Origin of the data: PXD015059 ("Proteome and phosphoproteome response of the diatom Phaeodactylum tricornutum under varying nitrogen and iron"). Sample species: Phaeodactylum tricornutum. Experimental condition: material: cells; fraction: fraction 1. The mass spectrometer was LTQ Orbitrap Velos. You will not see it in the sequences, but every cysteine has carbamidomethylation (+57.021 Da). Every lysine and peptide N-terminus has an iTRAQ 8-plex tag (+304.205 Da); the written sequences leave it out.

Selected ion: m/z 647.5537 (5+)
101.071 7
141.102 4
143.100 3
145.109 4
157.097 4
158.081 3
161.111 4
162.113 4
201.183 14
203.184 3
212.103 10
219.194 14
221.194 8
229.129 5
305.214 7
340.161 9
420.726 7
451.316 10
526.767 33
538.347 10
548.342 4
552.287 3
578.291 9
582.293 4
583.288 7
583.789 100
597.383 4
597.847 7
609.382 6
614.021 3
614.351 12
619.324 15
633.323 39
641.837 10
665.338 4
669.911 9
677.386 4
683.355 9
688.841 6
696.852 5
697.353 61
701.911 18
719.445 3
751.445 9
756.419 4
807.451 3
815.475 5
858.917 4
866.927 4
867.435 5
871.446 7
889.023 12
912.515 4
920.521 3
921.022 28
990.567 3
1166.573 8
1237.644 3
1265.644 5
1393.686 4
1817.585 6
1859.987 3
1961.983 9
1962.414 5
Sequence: TRDYPDNVQPNQVKVDM(ox)ASK, probability 99%
Modified residues: oxidation on M17 | Molecular formula: C118[13C]21H229N38[15N]3O44S | Intensity explained: 71% | Backbone bonds with an ion: 14 of 19 | Order taken from the database: T1-D3, P5-D6, P10-N11, K14-V15
Ions assigned: 101.071 Q immonium; 212.103 int PN; 305.214 whole tag; 340.161 int QPN; 420.726 b4 2+; 451.316 y1; 526.767 b6 2+; 538.347 y2; 583.789 b7 2+; 609.382 y3; 614.351 y11 3+; 633.323 b8 2+; 669.911 y7-CH4SO 2+; 677.386 b3; 688.841 b9-NH3 2+; 697.353 b9 2+; 701.911 y7 2+; 719.445 y8-CH4SO 2+; 751.445 y8 2+; 756.419 y4; 807.451 y5-CH4SO; 815.475 y9 2+; 866.927 b12 2+; 867.435 b12 2+ M+1; 871.446 y5; 889.023 y11-CH4SO 2+; 912.515 y11-NH3 2+; 921.022 y11 2+; 1166.573 b7; 1237.644 a8; 1265.644 b8; 1393.686 b9